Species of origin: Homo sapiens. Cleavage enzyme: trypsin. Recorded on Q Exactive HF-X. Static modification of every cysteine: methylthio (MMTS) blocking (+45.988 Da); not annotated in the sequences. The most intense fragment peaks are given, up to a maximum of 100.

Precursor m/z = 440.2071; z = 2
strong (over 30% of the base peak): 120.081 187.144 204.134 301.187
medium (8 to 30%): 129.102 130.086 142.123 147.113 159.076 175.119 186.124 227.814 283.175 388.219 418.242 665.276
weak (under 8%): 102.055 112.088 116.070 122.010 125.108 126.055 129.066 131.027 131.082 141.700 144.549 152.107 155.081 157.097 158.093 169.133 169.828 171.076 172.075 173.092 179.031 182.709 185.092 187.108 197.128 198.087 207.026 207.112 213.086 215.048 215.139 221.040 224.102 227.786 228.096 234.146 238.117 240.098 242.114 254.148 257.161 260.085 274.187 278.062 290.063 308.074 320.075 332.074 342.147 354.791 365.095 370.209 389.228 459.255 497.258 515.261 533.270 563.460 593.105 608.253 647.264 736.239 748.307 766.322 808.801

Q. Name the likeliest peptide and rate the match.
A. ITGCASPGK
Assignment confidence: 99%

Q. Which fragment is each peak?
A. 147.113 (y1 +K), 204.134 (y2 +G), 301.187 (y3 +P), 388.219 (y4 +S), 459.255 (y5 +A), 608.253 (y6 +C), 665.276 (y7 +G), 766.322 (y8 +T), 215.139 (b2 +IT), 129.102 (y1-18), 130.086 (y1-17), 186.124 (y2-18), 187.108 (y2-17), 283.175 (y3-18), 370.209 (y4-18), 647.264 (y7-18), 748.307 (y8-18), 197.128 (b2-18), 254.148 (b3-18), 187.144 (a2), 131.082 (internal TG-28), 155.081 (internal PG), 157.097 (internal SP-28), 159.076 (internal TG), 179.031 (internal GC-28), 185.092 (internal SP), 207.026 (internal GC), 221.040 (internal CA), 224.102 (internal SPG-18), 242.114 (internal SPG), 278.062 (internal GCA), 290.063 (internal TGC-18), 308.074 (internal TGC), 365.095 (internal GCAS)

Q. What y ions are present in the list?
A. y1, y2, y3, y4, y5, y6, y7 and y8.

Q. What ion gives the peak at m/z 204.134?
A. Assignment for m/z 204.134: y2, i.e. the last 2 residues (GK), charge 1+.

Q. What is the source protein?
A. T-complex protein 1 subunit delta (CCT4, P50991), residues 376 to 384.